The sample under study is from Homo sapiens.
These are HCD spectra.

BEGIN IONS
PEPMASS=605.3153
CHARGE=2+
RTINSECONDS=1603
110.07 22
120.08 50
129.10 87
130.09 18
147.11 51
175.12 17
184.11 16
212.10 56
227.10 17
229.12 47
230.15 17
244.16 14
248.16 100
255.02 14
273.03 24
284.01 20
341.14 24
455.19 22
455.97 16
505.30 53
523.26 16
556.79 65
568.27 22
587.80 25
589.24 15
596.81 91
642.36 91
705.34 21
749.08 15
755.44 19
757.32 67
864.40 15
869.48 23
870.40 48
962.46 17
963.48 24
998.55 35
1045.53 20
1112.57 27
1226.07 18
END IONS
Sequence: PNENLHSAVTK - firm, 99%
PTMs: none
Elemental formula: C51H84N16O18
Theoretical neutral mass: 1208.6149 Da
Error: +0.9 ppm
Backbone bonds with an ion: 8 of 10
Order taken from the database: S7-V9
Peak identities: immonium H = 110.07, y1-H2O = 129.10, y1-NH3 = 130.09, y1 = 147.11, a2 = 184.11, b2 = 212.10, y2-H2O = 230.15, y2 = 248.16, b3 = 341.14, b4 = 455.19, y5 = 505.30, b10-H2O++ = 523.26, y10++ = 556.79, b5 = 568.27, p-NH3++ = 596.81, y6 = 642.36, b6 = 705.34, y7 = 755.44, y8 = 869.48, b9 = 962.46, y10 = 1112.57